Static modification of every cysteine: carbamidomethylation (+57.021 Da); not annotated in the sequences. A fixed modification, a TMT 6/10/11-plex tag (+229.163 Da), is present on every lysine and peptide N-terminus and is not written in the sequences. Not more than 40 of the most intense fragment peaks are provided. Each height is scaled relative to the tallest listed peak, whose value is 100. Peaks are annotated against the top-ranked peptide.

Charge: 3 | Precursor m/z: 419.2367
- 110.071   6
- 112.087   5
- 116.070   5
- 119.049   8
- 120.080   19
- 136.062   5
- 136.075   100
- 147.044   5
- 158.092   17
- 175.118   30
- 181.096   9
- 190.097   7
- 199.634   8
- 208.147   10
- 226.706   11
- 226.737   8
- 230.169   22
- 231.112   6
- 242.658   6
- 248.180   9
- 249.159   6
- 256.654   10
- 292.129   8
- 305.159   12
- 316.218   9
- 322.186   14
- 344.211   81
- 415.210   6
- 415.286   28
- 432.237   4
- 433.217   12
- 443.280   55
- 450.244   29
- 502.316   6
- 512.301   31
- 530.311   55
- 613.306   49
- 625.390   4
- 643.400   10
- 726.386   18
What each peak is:
112.087 R-NH3 immonium
120.080 F immonium
136.075 Y immonium
158.092 y1-NH3
175.118 y1
230.169 tag ion
292.129 YQ internal
305.159 y2-NH3
316.218 a1
322.186 y2
344.211 b1
415.286 a2
432.237 y3-H2O
433.217 y3-NH3
443.280 b2
450.244 y3
502.316 a3
512.301 b3-H2O
530.311 b3
613.306 y4
625.390 b4-H2O
643.400 b4
726.386 y5
Peptide call: NVSLYQFR
Confidence in the match: 0.99
Lower-ranked matches: none
Precursor error: -3.3 ppm
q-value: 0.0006
Species: Arabidopsis thaliana
Measured neutral mass: 1254.688 Da
Order taken from the database: none

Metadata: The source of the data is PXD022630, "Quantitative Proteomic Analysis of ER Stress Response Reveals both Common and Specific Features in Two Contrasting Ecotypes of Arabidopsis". Species sampled: Arabidopsis thaliana. Recorded for this sample: material: whole seedlings. Cleavage enzyme: trypsin. Spectra from Q Exactive, fragmentation method HCD.